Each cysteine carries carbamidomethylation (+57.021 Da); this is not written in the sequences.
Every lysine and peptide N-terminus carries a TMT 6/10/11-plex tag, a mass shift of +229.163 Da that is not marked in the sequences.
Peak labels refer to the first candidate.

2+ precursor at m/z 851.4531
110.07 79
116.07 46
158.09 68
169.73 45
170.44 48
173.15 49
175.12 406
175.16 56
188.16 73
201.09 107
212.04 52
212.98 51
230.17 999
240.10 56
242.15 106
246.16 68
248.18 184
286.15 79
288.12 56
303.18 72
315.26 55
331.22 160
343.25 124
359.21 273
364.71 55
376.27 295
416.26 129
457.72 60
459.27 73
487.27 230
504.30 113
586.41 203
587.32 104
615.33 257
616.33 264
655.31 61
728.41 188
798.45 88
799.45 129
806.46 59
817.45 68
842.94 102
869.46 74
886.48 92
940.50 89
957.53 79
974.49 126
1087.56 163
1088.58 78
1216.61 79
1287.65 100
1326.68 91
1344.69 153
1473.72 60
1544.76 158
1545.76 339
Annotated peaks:
230.17: whole tag
175.12: y(1)
359.21: b(1)
616.33: y(5)
615.33: b(3)
487.27: b(2)
728.41: b(4)
1087.56: y(10)
331.22: a(1)
799.45: b(5)
416.26: y(3)
974.49: y(9)
201.09: AE internal
242.15: QL internal
587.32: a(3)
842.94: p-NH3++
886.48: b(6)
940.50: b(7)-NH3
286.15: y(2)-NH3
957.53: b(7)
869.46: b(6)-NH3
459.27: a(2)
303.18: y(2)
158.09: y(1)-NH3
288.12: SAE internal
Candidates, best first:
#1 EQQLASAEAELQR (almost certain, 99%)
Modified residues: only the fixed ones | Elemental formula: C68[13C]4H121N20[15N]O26 | Calculated mass: 1700.8896 Da | Precursor error: +1.2 ppm | Backbone bonds with an ion: 11 of 12 | Protein: Centrosomal protein of 120 kDa (Cep120, Q7TSG1) | Protein's organism: Mus musculus | Neutral mass: 1700.892 Da | Order taken from the database: A9-E10

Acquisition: Species listed for the study: Homo sapiens and Mus musculus. The sample: method: TMT isobaric labelling, high pH reversed-phase fractionation, nanoLC-MS/MS DDA; fraction: fraction 3. Protein digestion was performed with trypsin. Fragmentation technique: HCD.